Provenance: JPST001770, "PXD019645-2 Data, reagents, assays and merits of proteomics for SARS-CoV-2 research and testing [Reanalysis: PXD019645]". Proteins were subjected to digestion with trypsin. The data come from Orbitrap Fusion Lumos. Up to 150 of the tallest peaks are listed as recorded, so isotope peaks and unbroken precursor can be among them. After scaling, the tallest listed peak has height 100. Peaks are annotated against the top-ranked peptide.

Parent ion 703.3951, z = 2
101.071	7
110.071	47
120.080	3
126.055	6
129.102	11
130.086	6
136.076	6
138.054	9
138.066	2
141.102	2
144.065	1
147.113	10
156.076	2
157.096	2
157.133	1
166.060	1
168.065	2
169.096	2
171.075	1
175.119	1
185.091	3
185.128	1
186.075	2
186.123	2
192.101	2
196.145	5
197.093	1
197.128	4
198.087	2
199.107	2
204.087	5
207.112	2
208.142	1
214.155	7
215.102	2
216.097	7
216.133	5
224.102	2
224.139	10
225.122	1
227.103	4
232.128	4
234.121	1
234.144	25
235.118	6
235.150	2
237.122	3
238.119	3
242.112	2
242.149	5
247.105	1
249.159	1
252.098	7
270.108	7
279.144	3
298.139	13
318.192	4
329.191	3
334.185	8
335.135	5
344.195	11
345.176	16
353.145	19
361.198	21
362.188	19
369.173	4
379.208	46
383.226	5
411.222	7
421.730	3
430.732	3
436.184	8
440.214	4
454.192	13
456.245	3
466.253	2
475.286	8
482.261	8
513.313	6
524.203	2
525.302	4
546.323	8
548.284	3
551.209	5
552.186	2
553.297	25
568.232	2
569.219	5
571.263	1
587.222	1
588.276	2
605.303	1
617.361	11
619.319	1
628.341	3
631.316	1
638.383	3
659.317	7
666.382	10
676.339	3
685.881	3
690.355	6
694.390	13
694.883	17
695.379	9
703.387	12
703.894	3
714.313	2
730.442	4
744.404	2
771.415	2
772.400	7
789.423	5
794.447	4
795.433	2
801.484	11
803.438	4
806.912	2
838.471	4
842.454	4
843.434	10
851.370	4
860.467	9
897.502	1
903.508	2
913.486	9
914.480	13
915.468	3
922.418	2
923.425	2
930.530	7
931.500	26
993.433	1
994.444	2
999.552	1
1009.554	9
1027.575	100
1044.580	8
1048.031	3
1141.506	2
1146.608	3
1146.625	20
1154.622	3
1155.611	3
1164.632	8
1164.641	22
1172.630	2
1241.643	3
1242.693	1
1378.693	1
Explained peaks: 147.11 is y1 +K, 234.14 is y2 +S, 475.29 is y4 +IQ, 546.32 is y5 +A, 617.36 is y6 +A, 730.44 is y7 +I, 801.48 is y8 +A, 930.53 is y9 +E, 1027.58 is y10 +P, 1164.64 is y11 +H, 242.15 is b2 +QL, 379.21 is b3 +H, 605.30 is b5 +PE, 676.34 is b6 +A, 789.42 is b7 +I, 860.47 is b8 +A, 430.73 is b8^2+, 931.50 is b9 +A, 466.25 is b9^2+, 1044.58 is b10 +I, 1172.63 is b11 +Q, 129.10 is y1-H2O, 130.09 is y1-NH3, 216.13 is y2-H2O, 344.20 is y3-H2O, 345.18 is y3-NH3, 1009.55 is y10-H2O, 1146.63 is y11-H2O, 224.14 is b2-H2O, 225.12 is b2-NH3, 361.20 is b3-H2O, 588.28 is b5-NH3, 659.32 is b6-NH3, 771.42 is b7-H2O, 772.40 is b7-NH3, 842.45 is b8-H2O, 843.43 is b8-NH3, 421.73 is b8-H2O^2+, 913.49 is b9-H2O, 914.48 is b9-NH3, 1154.62 is b11-H2O, 1155.61 is b11-NH3, 101.07 is a1, 214.16 is a2, 903.51 is a9, 694.39 is precursor-H2O^2+, 694.88 is precursor-NH3^2+, 703.39 is precursor^2+, 157.13 is internal AI-CO, 185.13 is internal AI, 198.09 is internal QS-H2O, 199.11 is internal PE-CO, 216.10 is internal QS, 227.10 is internal PE, 235.12 is internal HP, 298.14 is internal PEA, 411.22 is internal PEAI, 482.26 is internal PEAIA, 553.30 is internal PEAIAA, 110.07 is H immonium, 235.15 is y2 isotope, 695.38 is precursor-NH3^2+ isotope, 703.89 is precursor^2+ isotope
Proposed sequence: QLHPEAIAAIQSK, near certain
PTMs: none | Mass error: +2.2 ppm | Explained intensity: 69% | Bonds covered: 11 of 12 | Residues whose order the peaks leave open: Q1-L2